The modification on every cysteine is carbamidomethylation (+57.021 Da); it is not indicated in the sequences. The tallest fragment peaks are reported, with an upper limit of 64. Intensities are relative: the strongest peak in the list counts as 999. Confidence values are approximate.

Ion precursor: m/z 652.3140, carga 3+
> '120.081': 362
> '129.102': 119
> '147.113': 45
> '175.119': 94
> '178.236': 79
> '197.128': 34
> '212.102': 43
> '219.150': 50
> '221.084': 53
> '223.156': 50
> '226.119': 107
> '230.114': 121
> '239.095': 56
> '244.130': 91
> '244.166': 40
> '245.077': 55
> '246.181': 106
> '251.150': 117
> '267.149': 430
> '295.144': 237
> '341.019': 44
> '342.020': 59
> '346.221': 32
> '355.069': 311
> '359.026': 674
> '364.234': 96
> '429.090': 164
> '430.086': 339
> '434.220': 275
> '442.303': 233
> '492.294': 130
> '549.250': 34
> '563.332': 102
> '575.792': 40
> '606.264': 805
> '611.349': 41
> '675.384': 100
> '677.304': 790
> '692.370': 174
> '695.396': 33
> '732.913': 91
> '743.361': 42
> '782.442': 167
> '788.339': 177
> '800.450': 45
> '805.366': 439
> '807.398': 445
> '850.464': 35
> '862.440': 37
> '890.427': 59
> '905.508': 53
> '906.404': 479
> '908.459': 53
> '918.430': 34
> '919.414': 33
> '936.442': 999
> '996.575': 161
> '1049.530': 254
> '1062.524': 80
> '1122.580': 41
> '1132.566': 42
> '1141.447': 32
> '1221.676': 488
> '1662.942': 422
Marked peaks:
mz,ion
175.119,y1
212.102,internal-TQ-H2O
223.156,a2
230.114,internal-TQ
245.077,internal-ED
251.150,b2
346.221,b3-H2O
364.234,b3
434.220,y3
492.294,b4
549.250,y4
563.332,b5
575.792,b10^2
606.264,y5
677.304,y6
692.370,b6
788.339,y7-NH3
805.366,y7
807.398,b7
906.404,y8
918.430,b8-H2O
919.414,b8-NH3
936.442,b8
1049.530,b9
1132.566,b10-H2O
Ranked matches:
- HLIQAEDELTQAGDMQR	very high
PTMs: none
Bond coverage: 14 of 16
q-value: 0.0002
From protein: Tubulin polyglutamylase TTLL4-like isoform X1 (LOC113499469, A0A7E5W516)
Position in protein: 958-974
Species: Trichoplusia ni
Measured neutral mass: 1953.920 Da
Stretches of unproven order: H1-L2, M15-Q16

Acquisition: Species listed for the study: Spodoptera frugiperda and Trichoplusia ni. The sample: strain: High Five; material: cells; extract: tryptic peptides, high pH reversed-phase prefractionated; method: MaxQuant Andromeda peak list, HCD FTMS. Proteins were subjected to digestion with trypsin. Peaks come from MaxQuant's processed lists, in which most multiply charged fragments are given as 1+.